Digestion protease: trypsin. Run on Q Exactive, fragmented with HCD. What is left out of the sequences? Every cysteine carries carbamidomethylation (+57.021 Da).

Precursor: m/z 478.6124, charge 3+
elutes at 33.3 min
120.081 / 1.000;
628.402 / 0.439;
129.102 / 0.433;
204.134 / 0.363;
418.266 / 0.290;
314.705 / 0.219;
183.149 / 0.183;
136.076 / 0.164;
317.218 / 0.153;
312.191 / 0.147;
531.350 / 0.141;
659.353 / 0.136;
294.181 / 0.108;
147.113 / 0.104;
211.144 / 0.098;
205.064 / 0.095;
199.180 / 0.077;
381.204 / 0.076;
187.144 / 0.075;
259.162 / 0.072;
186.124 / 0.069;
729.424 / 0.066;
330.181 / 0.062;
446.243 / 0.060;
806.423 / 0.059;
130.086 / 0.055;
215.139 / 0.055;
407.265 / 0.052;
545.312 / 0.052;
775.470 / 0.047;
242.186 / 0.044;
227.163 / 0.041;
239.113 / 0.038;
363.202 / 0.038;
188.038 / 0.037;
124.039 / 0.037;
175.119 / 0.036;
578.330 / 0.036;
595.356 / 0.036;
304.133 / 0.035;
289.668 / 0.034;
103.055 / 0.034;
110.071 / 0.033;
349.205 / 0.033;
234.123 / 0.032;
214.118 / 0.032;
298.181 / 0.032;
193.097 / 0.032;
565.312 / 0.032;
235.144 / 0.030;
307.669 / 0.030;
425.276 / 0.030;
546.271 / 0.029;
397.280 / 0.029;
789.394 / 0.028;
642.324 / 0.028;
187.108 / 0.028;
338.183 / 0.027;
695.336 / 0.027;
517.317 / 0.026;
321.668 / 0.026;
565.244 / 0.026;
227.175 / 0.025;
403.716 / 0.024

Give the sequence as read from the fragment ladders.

Charge 3+ and m/z 478.6124 put the neutral mass of the precursor at 1432.815 Da.

Beginning at water plus a proton (19.018), read the y ions from the C-terminus:
y1 147.113: +128.095 = K
y2 204.134: +57.021 = G
y3 317.218: +113.084 = L/I
y4 418.266: +101.048 = T
y5 531.350: +113.084 = L/I
y6 628.402: +97.052 = P
y7 775.470: +147.068 = F
From the last y ion up to MH+: 658.35 = a gap, left open

b series, N-terminal residue first, counted from a proton (1.007):
b2 242.186: +241.179 = possibly K + L/I (order not shown)
b4 446.243: +204.057 = possibly G + M(+15.99) (order not shown)
b5 545.312: +99.069 = V
b6 659.353: +114.041 = N
b7 806.423: +147.070 = F

Putting the steps together: [241.179 Da][204.057 Da]VNFPLTLGK. This is not a full sequence. Leu and Ile weigh the same, so both are written L.

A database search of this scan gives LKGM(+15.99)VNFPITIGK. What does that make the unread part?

The gap of 241.179 is LK, calculated 241.179.
The gap of 204.057 is GM(+15.99), calculated 204.057.
The peptide's calculated mass is 1432.811 Da.

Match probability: 99%
Peaks accounted for: imm(F) at 120.081 | y6 at 628.402 | y1-H2O at 129.102 | y2 at 204.134 | y4 at 418.266 | y6++ at 314.705 | internal PI-CO at 183.149 | y3 at 317.218 | internal PIT at 312.191 | y5 at 531.350 | b6 at 659.353 | internal PIT-H2O at 294.181 | y1 at 147.113 | internal PI at 211.144 | internal GM(+15.99) at 205.064 | internal IT-CO at 187.144 | y2-H2O at 186.124 | b6++ at 330.181 | b4 at 446.243 | b7 at 806.423 | y1-NH3 at 130.086 | internal IT at 215.139 | b5 at 545.312 | y7 at 775.470 | b2 at 242.186 | b6-CH4SO at 595.356 | internal GM(+15.99)V at 304.133 | internal VN at 214.118 | internal PITI at 425.276 | b7-NH3 at 789.394 | b6-NH3 at 642.324 | y2-NH3 at 187.108 | a5 at 517.317 | b6-NH3++ at 321.668 | b7++ at 403.716